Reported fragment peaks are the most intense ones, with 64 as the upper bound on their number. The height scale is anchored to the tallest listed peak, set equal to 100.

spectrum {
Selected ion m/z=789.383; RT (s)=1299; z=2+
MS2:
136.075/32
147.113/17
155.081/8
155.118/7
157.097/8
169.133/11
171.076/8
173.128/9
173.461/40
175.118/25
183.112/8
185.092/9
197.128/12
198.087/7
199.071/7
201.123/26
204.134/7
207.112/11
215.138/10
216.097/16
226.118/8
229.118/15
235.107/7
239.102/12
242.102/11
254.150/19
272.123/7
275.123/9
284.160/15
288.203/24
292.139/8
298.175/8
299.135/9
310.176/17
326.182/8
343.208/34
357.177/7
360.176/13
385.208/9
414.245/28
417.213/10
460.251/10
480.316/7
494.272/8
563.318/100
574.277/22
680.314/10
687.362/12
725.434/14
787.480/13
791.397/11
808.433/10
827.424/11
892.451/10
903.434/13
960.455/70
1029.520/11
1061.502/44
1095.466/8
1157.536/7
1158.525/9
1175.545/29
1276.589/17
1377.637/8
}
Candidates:
  LSTTNTGDTLC(+57.02)APAR - 99%
Intensity explained: 40%; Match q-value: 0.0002; Neutral mass: 1576.751 Da
Interpreted peaks:
173.13  a2
175.12  y1
183.11  b2-H2O
201.12  b2
284.16  b3-H2O
326.18  y3-NH3
343.21  y3
385.21  b4-H2O
414.25  y4
574.28  y5
680.31  y13-H2O^2
687.36  y6
903.43  y8
960.46  y9
1061.50  y10
1157.54  y11-H2O
1158.53  y11-NH3
1175.55  y11
1276.59  y12
1377.64  y13

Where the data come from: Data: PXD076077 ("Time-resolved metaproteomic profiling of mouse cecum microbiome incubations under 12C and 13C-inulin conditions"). Protein digestion was performed with trypsin. MS/MS on Orbitrap Fusion, fragmentation by HCD.